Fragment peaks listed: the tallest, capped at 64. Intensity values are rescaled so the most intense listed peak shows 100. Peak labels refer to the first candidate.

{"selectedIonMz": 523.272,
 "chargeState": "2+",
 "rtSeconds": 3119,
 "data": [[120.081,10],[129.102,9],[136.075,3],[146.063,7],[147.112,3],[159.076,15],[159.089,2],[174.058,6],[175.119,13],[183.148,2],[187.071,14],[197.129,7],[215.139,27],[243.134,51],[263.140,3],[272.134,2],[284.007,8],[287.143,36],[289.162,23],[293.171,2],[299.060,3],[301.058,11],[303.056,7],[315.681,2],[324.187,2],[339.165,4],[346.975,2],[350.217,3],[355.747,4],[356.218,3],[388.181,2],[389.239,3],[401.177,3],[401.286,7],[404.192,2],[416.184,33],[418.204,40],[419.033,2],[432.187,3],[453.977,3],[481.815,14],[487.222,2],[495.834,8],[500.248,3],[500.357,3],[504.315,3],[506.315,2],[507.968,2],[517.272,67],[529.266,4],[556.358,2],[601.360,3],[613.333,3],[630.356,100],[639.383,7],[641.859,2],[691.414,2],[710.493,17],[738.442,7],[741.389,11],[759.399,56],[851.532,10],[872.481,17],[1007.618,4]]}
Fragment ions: y1 = 175.119; y2 = 289.162; y3 = 418.204; y4 = 517.272; y5 = 630.356; y5 2+ = 315.681; y6 = 759.399; y7 = 872.481; b1 = 174.058; b2 = 287.143; b3 = 416.184; b4 = 529.266; y2-NH3 = 272.134; y3-NH3 = 401.177; y4-NH3 = 500.248; y5-NH3 = 613.333; y6-H2O = 741.389; a1 = 146.063; internal-LE-CO = 215.139; internal-LE = 243.134; internal-LEL = 356.218
ID: [+42.0106]-MLELVENR (99%)
Mods: acetylation on the N-terminus
Formula: C44H76N12O15S
Calculated mass: 1044.5274 Da
Explained intensity: 69%
Bond coverage: 7 of 7
Protein's organism: Homo sapiens
Measured neutral mass: 1044.529 Da
Stretches of unproven order: none

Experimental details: The sample was obtained from Homo sapiens. Note that fragmentation was by HCD.